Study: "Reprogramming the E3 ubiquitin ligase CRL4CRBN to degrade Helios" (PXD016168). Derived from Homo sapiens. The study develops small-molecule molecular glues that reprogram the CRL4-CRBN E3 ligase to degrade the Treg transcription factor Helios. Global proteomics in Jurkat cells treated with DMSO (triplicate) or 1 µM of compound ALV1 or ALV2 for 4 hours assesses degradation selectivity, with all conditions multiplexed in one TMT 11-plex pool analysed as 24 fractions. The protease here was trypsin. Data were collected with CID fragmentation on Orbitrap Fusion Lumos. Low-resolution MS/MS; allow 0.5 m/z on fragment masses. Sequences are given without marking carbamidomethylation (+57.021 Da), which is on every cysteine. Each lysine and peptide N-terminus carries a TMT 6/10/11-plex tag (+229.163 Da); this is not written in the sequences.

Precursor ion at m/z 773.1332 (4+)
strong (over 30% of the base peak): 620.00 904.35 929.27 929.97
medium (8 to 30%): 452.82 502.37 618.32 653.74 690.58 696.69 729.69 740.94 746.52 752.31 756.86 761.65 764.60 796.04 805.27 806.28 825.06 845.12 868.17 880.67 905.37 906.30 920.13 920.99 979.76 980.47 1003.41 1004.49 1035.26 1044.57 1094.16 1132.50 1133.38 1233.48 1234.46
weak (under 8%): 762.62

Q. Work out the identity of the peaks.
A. 618.32 y3 +EIK, 746.52 y4 +Q, 845.12 y12^2+, 880.67 y13^2+ +A, 929.27 y14^2+ +P, 620.00 y14^3+, 979.76 y15^2+ +T, 805.27 b5, 904.35 b6 +V, 1003.41 b7 +V, 1132.50 b8 +E, 1233.48 b9 +T, 806.28 b5 isotope, 905.37 b6 isotope, 1133.38 b8 isotope, 1234.46 b9 isotope

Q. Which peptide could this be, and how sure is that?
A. {"DSEEDVVETPAVSHDEHTHQEIK": "confident, 99%"}